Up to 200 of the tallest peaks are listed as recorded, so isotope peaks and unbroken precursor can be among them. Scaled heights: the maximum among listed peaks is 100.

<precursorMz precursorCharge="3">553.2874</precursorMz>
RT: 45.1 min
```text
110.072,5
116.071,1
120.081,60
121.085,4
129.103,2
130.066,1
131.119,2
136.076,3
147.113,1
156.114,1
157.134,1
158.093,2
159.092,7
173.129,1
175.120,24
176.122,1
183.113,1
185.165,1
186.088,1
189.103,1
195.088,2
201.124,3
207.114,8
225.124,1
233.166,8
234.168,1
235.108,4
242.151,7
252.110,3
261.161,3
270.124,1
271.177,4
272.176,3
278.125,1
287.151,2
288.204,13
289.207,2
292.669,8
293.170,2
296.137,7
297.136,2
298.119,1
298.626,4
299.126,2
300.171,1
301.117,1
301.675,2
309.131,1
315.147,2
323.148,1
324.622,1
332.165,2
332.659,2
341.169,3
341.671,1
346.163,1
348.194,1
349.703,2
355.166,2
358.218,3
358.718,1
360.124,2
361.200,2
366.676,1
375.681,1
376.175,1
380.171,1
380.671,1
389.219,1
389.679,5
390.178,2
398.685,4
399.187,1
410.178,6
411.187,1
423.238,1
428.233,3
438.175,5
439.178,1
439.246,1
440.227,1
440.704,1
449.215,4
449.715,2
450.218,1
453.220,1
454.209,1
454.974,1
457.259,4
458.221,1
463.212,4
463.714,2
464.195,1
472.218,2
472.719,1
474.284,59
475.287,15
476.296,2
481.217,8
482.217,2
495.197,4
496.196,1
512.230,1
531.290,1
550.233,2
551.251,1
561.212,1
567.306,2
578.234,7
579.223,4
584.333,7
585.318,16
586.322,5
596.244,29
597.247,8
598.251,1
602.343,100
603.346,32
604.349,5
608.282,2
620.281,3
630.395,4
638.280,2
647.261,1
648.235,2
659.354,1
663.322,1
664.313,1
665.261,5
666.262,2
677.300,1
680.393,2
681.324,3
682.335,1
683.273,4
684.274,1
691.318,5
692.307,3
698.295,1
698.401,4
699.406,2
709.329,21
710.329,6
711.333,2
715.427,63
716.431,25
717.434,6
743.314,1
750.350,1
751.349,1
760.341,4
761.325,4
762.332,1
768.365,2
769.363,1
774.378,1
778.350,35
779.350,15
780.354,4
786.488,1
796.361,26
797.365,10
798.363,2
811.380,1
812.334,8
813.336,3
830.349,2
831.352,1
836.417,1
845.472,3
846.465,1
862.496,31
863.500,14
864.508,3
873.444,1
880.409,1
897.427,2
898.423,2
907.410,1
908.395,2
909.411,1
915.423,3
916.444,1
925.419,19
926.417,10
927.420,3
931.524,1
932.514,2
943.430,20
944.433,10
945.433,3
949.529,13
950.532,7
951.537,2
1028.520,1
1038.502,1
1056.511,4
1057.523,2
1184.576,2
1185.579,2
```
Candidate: TGHNADLSFLQWIR
Confidence in the match: secure
Mods: none
Formula: C75H112N22O21
Calculated monoisotopic mass: 1656.8372 Da
Precursor mass error: +1.9 ppm
Explained intensity: 84%
Cleavages seen: 11 of 13
Measured neutral mass: 1656.840 Da
Annotated peaks: 602.343 (y4), 715.427 (y5), 120.081 (Imm-F), 474.284 (y3), 778.350 (b8-H2O), 603.346 (y4 M+1), 862.496 (y6), 596.244 (b6), 796.361 (b8), 716.431 (y5 M+1), 175.120 (y1), 709.329 (b7), 943.430 (b9), 925.419 (b9-H2O), 585.318 (y4-NH3), 475.287 (y3 M+1), 779.350 (b8-H2O M+1), 863.500 (y6 M+1), 288.204 (y2), 949.529 (y7), 797.365 (b8 M+1), 944.433 (b9 M+1), 926.417 (b9-H2O M+1), 481.217 (b5), 207.114 (internal-SF-CO), 233.166 (internal-FL-CO), 597.247 (b6 M+1), 159.092 (Imm-W), 950.532 (y7 M+1), 296.137 (b3), 584.333 (y4-H2O), 242.151 (internal-LQ), 578.234 (b6-H2O), 710.329 (b7 M+1), 410.178 (b4), 717.434 (y5 M+2), 604.349 (y4 M+2), 438.175 (internal-HNAD), 586.322 (y4-NH3 M+1), 110.072 (Imm-H), 691.318 (b7-H2O), 389.679 (b8-H2O++), 121.085 (Imm-F M+1), 235.108 (internal-SF), 271.177 (y2-NH3), 780.354 (b8-H2O M+2), 579.223 (b6-NH3), 398.685 (b8++), 298.626 (b6++), 457.259 (y3-NH3), 698.401 (y5-NH3), 1056.511 (b10), 692.307 (b7-NH3), 864.508 (y6 M+2), 201.124 (internal-LS), 272.176 (internal-WI-CO), 358.218 (y5++), 927.420 (b9-H2O M+2), 261.161 (internal-FL), 428.233 (internal-LQW), 845.472 (y6-NH3), 945.433 (b9 M+2), 252.110 (internal-HN), 158.093 (y1-NH3), 1184.576 (b11), 768.365 (a8), 289.207 (y2 M+1), 301.675 (y4++), 798.363 (b8 M+2), 472.218 (b9++), 287.151 (internal-QW-CO), 355.166 (b7++), 315.147 (internal-QW), 951.537 (y7 M+2), 699.406 (y5-NH3 M+1), 390.178 (b8-H2O++ M+1), 482.217 (b5 M+1), 711.333 (b7 M+2), 1057.523 (b10 M+1), 299.126 (b6++ M+1), 349.703 (y5-NH3++), 1185.579 (b11 M+1), 195.088 (internal-GH), 278.125 (b3-H2O), 598.251 (b6 M+2), 439.178 (internal-HNAD M+1), 464.195 (b5-NH3), 176.122 (y1 M+1), 931.524 (y7-H2O), 173.129 (internal-LS-CO), 234.168 (internal-FL-CO M+1), 389.219 (internal-FLQ), 399.187 (b8++ M+1), 300.171 (internal-WI), 323.148 (internal-HNA), 423.238 (y6-NH3++), 301.117 (internal-NAD), 186.088 (internal-NA), 183.113 (internal-LS-H2O), 453.220 (a5), 1028.520 (a10), 1038.502 (b10-H2O), 358.718 (y5++ M+1), 380.171 (internal-GHNA), 346.163 (b7-H2O++), 472.719 (b9++ M+1), 309.131 (internal-GHN), 348.194 (internal-LSF), 769.363 (a8 M+1)

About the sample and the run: The sample comes from Homo sapiens. Fragmentation by HCD.